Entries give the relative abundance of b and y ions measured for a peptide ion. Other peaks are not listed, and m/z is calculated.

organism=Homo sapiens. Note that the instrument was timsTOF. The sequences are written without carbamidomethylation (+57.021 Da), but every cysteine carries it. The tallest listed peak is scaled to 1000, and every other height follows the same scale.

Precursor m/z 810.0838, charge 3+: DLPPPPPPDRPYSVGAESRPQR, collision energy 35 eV
(326.171 570) = b3,(400.230 817) = y3,(772.406 1000) = y6,(809.408 782) = y14++,
(811.435 578) = b8,(843.443 423) = y7,(926.462 655) = b9,(1052.040 761) = y19++

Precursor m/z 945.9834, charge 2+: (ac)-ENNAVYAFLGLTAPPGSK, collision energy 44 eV
(286.103 283) = b2,(291.166 172) = y3,(388.219 422) = y4,(400.146 562) = b3,
(471.183 877) = b4,(485.272 1000) = y5,(556.309 713) = y6,(570.252 930) = b5,
(657.357 426) = y7,(733.315 312) = b6,(770.441 184) = y8,(804.352 979) = b7,
(827.462 623) = y9,(940.546 160) = y10,(951.421 193) = b8,(1064.505 356) = b9,
(1087.615 217) = y11,(1121.526 193) = b10,(1158.652 217) = y12,(1321.715 340) = y13,
(1406.695 160) = b13,(1420.783 291) = y14,(1503.748 168) = b14

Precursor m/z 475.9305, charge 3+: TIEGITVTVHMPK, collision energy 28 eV
(375.206 187) = y3,(456.752 597) = y8++,(512.265 388) = y4,(514.287 396) = b5,
(541.805 1000) = y10++,(606.326 463) = y11++,(615.335 160) = b6,(712.381 243) = y6,
(811.449 202) = y7,(912.497 388) = y8,(1082.603 198) = y10

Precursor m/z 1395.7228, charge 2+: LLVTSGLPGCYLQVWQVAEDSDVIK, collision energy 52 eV
(260.197 662) = y2,(427.292 500) = b4,(514.324 554) = b5,(571.345 692) = b6,
(676.351 646) = y6,(684.429 608) = b7,(805.394 431) = y7,(838.503 1000) = b9,
(876.431 423) = y8,(1161.597 323) = b11,(1274.681 492) = b12,(1289.637 323) = y11,
(1388.706 769) = y12,(1516.764 562) = y13

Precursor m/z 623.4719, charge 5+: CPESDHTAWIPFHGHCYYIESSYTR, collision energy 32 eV
(414.153 490) = b7++,(439.230 407) = y3,(449.672 855) = b8++,(474.165 283) = b4,
(526.262 505) = y4,(542.711 742) = b9++,(599.253 521) = b10++,(613.294 1000) = y5,
(726.251 335) = b6,(739.822 624) = y11++,(742.337 995) = y6,(855.421 253) = y7,
(898.336 289) = b8,(1018.484 268) = y8,(1048.431 227) = b17++,(1084.415 546) = b9,
(1197.499 150) = b10

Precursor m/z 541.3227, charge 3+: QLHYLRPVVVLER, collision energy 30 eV
(242.150 135) = b2,(379.209 112) = b3,(417.246 206) = y3,(484.306 310) = y8++,
(504.293 258) = b8++,(516.314 352) = y4,(540.848 479) = y9++,(542.272 224) = b4,
(553.827 388) = b9++,(603.361 143) = b10++,(615.382 393) = y5,(622.380 1000) = y10++,
(655.356 195) = b5,(659.903 219) = b11++,(690.909 995) = y11++,(714.451 245) = y6,
(724.425 109) = b12++,(747.451 211) = y12++,(811.457 341) = b6,(811.504 479) = y7

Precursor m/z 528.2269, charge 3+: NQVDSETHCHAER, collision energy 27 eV
(243.109 256) = b2,(304.162 104) = y2,(336.648 217) = y5++,(342.177 84) = b3,
(375.199 67) = y3,(405.177 52) = y6++,(455.701 352) = y7++,(456.196 174) = b8++,
(457.204 145) = b4,(512.258 246) = y4,(520.222 153) = y8++,(563.738 358) = y9++,
(621.252 1000) = y10++,(670.786 855) = y11++,(672.288 359) = y5,(673.279 49) = b6,
(734.815 104) = y12++,(809.347 166) = y6,(910.395 107) = y7,(911.385 56) = b8,
(1039.437 120) = y8,(1126.469 54) = y9

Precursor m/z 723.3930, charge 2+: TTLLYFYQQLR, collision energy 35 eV
(288.203 165) = y2,(316.187 537) = b3,(416.262 302) = y3,(429.271 127) = b4,
(544.320 102) = y4,(592.334 214) = b5,(707.383 489) = y5,(739.403 179) = b6,
(854.452 1000) = y6,(1017.515 854) = y7,(1030.524 85) = b8,(1130.599 269) = y8,
(1158.583 104) = b9,(1243.683 133) = y9